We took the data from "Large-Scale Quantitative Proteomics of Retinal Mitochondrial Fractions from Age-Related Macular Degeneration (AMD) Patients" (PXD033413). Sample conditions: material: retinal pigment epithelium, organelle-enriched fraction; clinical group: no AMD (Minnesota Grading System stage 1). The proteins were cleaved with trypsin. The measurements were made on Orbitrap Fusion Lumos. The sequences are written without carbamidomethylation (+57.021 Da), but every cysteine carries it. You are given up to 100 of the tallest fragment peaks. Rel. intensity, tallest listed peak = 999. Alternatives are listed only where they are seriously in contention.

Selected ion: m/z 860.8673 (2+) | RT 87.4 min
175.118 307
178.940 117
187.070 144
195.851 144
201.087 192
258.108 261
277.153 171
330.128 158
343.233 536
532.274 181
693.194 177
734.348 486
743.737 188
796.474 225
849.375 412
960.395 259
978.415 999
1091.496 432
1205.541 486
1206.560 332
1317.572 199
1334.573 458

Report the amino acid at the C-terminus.
Arginine, i.e. R.

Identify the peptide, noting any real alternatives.
ADAEENLEDAMEEVR
Probability correct: 99%

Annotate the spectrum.
m/z 175.12: y1
m/z 187.07: b2
m/z 201.09: internal AE
m/z 258.11: b3
m/z 330.13: internal AEE
m/z 532.27: y4
m/z 734.35: y6
m/z 849.38: y7
m/z 960.40: y8-H2O
m/z 978.42: y8
m/z 1091.50: y9
m/z 1205.54: y10
m/z 1317.57: y11-NH3
m/z 1334.57: y11

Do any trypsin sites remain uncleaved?
The peptide contains none.